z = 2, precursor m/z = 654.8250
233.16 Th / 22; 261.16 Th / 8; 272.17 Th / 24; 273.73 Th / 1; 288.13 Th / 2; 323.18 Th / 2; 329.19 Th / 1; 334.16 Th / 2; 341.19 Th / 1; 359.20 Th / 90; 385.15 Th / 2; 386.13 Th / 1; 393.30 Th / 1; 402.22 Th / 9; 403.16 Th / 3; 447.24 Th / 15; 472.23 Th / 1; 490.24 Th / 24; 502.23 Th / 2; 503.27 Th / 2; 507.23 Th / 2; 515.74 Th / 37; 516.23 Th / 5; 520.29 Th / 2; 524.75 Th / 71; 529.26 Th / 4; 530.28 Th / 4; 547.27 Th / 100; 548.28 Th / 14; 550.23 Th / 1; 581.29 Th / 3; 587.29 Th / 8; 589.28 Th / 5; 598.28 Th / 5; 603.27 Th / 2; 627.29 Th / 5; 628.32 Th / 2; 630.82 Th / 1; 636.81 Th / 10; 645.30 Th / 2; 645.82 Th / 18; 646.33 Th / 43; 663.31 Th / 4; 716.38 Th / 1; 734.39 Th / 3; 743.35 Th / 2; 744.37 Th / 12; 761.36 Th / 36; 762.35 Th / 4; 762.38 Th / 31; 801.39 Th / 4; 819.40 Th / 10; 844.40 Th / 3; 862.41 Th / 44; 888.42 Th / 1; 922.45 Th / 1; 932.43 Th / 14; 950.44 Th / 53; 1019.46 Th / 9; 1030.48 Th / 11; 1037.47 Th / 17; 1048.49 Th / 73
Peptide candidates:
1. LFWTDVGMSPR	99%
PTMs: none
Elemental formula: C60H89N15O16S
Calculated monoisotopic mass: 1307.6332 Da
Intensity explained: 94%
Protein: Pro-epidermal growth factor (Egf, P01132)
Residues whose order the peaks leave open: P10-R11
Matched peaks: 547.27 = y5, 359.20 = y3, 1048.49 = y9, 524.75 = y9^2, 950.44 = b8, 862.41 = y8, 646.33 = y6, 515.74 = y9-18^2, 761.36 = y7, 762.38 = b6, 272.17 = y2, 490.24 = y4, 233.16 = a2, 645.82 = p-18^2, 1037.47 = b9, 447.24 = b3, 932.43 = b8-18, 548.28 = b4, 744.37 = b6-18, 1030.48 = y9-18, 819.40 = b7, 1019.46 = b9-18, 261.16 = b2, 598.28 = y10^2, 516.23 = y9-17^2, 589.28 = y10-18^2, 530.28 = b4-18, 663.31 = b5, 801.39 = b7-18, 529.26 = y5-18, 403.16 = internal WTD, 844.40 = y8-18, 734.39 = a6, 628.32 = y6-18, 502.23 = internal WTDV, 645.30 = b5-18, 288.13 = internal WT, 520.29 = a4, 334.16 = internal FW, 743.35 = y7-18, 385.15 = internal WTD-18, 922.45 = a8, 472.23 = y4-18, 550.23 = internal FWTD, 341.19 = y3-18

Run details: Source species: Mus musculus. Experimental condition: genotype: humanized sickle cell disease (Townes); material: urinary exosomes. Protease used: trypsin. Data were collected with CID fragmentation on LTQ Orbitrap.